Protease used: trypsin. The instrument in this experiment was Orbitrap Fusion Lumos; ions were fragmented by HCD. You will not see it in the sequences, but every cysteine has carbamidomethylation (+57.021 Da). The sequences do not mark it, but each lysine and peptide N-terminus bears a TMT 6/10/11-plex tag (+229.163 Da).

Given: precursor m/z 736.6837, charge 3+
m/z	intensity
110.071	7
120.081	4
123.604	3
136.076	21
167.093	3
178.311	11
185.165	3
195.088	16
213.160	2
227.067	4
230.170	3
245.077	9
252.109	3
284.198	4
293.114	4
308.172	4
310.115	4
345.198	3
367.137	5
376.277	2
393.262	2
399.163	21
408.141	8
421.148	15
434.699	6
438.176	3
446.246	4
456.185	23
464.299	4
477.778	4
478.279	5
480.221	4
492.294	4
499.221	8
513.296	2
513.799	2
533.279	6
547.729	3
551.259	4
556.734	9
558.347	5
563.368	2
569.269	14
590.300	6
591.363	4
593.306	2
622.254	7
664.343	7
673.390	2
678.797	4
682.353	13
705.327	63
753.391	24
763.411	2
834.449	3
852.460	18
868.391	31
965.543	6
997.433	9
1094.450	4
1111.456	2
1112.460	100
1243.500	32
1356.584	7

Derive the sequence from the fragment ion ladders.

The precursor, m/z 736.6837 with charge state 3+, has neutral mass 2207.029 Da.

Here is the y series, read from the C-terminus and starting from water plus a proton (19.018):
y(n) 399.163: +380.145 = a gap of unknown composition
y(n) 456.185: +57.022 = G
y(n) 569.269: +113.084 = L/I
y(n) 682.353: +113.084 = L/I
y(n) 753.391: +71.038 = A
y(n) 852.460: +99.069 = V
y(n) 965.543: +113.083 = L/I
Whole peptide (MH+) minus the last y ion: 1242.49 = a gap of unknown composition

b ions read from the N-terminal end; the starting point is a proton (1.007):
b1 345.198: +344.191 = D with the terminal +229.16
b2 446.246: +101.048 = T
b3 533.279: +87.033 = S
b4 590.300: +57.021 = G
b5 705.327: +115.027 = D
b6 868.391: +163.064 = Y
b7 997.433: +129.042 = E
b8 1112.460: +115.027 = D
b9 1243.500: +131.040 = M
b10 1356.584: +113.084 = L/I

Reading, N- to C-terminus: DTSGDYEDMLVALLG{380.145} (unresolved stretches are given as masses). L stands for leucine or isoleucine, which have the same mass.

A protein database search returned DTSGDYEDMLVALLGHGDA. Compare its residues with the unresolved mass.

- HGDA: calculated 380.144, observed 380.145
Whole peptide: calculated 2207.026 Da, measured 2207.029.

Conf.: 99%
Fragment annotation:
  1112.460 b8
  705.327 b5
  1243.500 b9
  868.391 b6
  753.391 y8
  456.185 y5
  136.076 Y immonium
  399.163 y4
  852.460 y9
  195.088 GH internal
  569.269 y6
  682.353 y7
  997.433 b7
  245.077 ED internal
  408.141 DYE internal
  664.343 y7-H2O
  110.071 H immonium
  1356.584 b10
  965.543 y10
  533.279 b3
  590.300 b4
  367.137 GHGD internal
  227.067 ED-H2O internal
  308.172 LGH internal
  551.259 y6-H2O
  293.114 YE internal
  310.115 HGD internal
  1094.450 b8-H2O
  446.246 b2
  284.198 LVA internal
  167.093 GH-CO internal
  438.176 y5-H2O
  252.109 GHG internal
  834.449 y9-H2O
  185.165 LV-CO internal
  230.170 tag ion
  345.198 b1
  213.160 LV internal